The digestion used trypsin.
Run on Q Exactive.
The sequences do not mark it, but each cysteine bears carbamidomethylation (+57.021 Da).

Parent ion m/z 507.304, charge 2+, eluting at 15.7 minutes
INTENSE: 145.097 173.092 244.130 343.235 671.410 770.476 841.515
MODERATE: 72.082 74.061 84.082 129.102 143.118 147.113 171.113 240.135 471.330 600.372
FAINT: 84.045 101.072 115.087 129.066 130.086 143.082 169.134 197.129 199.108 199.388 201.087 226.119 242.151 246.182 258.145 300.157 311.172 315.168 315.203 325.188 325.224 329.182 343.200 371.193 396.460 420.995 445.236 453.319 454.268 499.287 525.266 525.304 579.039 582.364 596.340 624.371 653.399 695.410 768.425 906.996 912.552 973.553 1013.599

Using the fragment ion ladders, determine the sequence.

Precursor m/z 507.304, charge 2+, neutral mass 1012.593 Da.

The y series is read from the C-terminus and starts from water plus a proton (19.018):
y1 147.113: +128.095 = K
y2 246.182: +99.069 = V
y3 343.235: +97.053 = P
y4 471.330: +128.095 = K
y5 600.372: +129.042 = E
y6 671.410: +71.038 = A
y7 770.476: +99.066 = V
y8 841.515: +71.039 = A
y9 912.552: +71.037 = A
Last y ion to MH+: 101.05 = T

b ladder, read from the N-terminal end, beginning with a proton (1.007):
b2 173.092: +172.085 = possibly A + T (order not shown)
b3 244.130: +71.038 = A
b4 343.200: +99.070 = V
b? 768.425: +425.225 = an unresolved gap
Remainder from the last b ion to MH+ minus water: 227.17 = possibly K + V (order not shown)

The peptide that matches is TAAVAEKPVK, with a calculated mass of 1012.592 Da.

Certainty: very strong
Marked peaks: 147.113 is y1 | 246.182 is y2 | 343.235 is y3 | 471.330 is y4 | 600.372 is y5 | 671.410 is y6 | 770.476 is y7 | 841.515 is y8 | 912.552 is y9 | 173.092 is b2 | 244.130 is b3 | 343.200 is b4 | 768.425 is b8 | 129.102 is y1-H2O | 130.086 is y1-NH3 | 325.224 is y3-H2O | 453.319 is y4-H2O | 582.364 is y5-H2O | 653.399 is y6-H2O | 226.119 is b3-H2O | 325.188 is b4-H2O | 525.266 is b6-H2O | 74.061 is a1 | 145.097 is a2 | 315.203 is a4 | 1013.599 is prec | 115.087 is internal-AA-CO | 143.082 is internal-AA | 143.118 is internal-AV-CO | 169.134 is internal-PV-CO | 171.113 is internal-AV | 197.129 is internal-PV | 201.087 is internal-AE | 240.135 is internal-EK-H2O | 242.151 is internal-AAV | 258.145 is internal-EK | 300.157 is internal-VAE | 311.172 is internal-AEK-H2O | 329.182 is internal-AEK | 371.193 is internal-AVAE | 454.268 is internal-EKPV | 72.082 is Imm-V | 84.045 is Imm-E-H2O | 84.082 is Imm-K-NH3